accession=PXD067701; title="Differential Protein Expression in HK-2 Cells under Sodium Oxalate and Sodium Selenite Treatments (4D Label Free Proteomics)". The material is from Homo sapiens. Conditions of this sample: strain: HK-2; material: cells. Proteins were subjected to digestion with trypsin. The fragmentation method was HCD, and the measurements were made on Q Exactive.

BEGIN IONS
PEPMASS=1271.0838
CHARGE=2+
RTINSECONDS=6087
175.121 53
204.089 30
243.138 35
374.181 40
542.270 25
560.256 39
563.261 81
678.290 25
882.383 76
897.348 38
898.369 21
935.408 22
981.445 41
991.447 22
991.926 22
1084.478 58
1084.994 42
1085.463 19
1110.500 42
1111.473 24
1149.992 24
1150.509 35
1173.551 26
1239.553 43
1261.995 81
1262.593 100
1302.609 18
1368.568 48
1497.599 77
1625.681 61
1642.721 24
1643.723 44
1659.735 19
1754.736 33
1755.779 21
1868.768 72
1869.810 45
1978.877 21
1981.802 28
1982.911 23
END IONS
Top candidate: ELMWLNEKEEEEVGFDWSDR
Assignment confidence: high, 99%
Modifications: none
Share of listed intensity explained: 61%
Cleavages seen: 15 of 19
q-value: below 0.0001
Protein match: Plectin (PLEC, Q15149)
Protein positions: 765-784
Protein's organism: Homo sapiens
Peak assignments: 175.121 [y1]; 243.138 [b2]; 374.181 [b3]; 560.256 [b4]; 563.261 [y4]; 678.290 [y5]; 882.383 [y7]; 981.445 [y8]; 991.447 [y16++]; 1084.478 [y17++]; 1110.500 [y9]; 1149.992 [y18++]; 1173.551 [b9]; 1302.609 [b10]; 1368.568 [y11]; 1497.599 [y12]; 1625.681 [y13]; 1642.721 [b13-NH3]; 1643.723 [b13-NH3 M+1]; 1659.735 [b13]; 1754.736 [y14]; 1868.768 [y15]; 1978.877 [b16]